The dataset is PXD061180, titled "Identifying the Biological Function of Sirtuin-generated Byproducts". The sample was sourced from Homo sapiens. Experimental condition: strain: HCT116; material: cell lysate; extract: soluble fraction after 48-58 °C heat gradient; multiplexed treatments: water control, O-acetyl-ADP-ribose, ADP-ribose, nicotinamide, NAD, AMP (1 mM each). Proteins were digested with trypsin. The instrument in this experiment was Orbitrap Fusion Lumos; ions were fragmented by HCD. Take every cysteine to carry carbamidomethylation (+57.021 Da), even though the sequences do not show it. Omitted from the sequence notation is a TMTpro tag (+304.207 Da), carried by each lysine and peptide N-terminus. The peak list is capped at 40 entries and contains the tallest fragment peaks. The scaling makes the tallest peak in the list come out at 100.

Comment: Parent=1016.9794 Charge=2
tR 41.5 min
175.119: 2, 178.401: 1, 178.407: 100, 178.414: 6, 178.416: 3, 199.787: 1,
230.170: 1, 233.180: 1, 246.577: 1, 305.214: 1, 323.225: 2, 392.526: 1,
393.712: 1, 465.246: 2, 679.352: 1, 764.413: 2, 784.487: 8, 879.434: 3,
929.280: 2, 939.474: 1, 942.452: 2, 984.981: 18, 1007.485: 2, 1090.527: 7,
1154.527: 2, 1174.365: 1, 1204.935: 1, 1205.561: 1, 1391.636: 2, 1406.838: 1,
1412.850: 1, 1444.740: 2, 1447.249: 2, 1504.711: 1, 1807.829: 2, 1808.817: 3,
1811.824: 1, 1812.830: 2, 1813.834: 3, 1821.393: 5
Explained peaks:
y1 175.119
tag ion 305.214
b1 465.246
y5 679.352
b3 764.413
b4 879.434
p-CH4SO²⁺ 984.981
y8 1007.485
y9-CH4SO 1090.527
b6 1154.527
y10-CH4SO 1205.561
y11-CH4SO 1391.636
y12-CH4SO 1504.711
Likeliest peptide: CLWDM[Oxidation]QAENIYNR - likely
Measured neutral mass: 2031.944 Da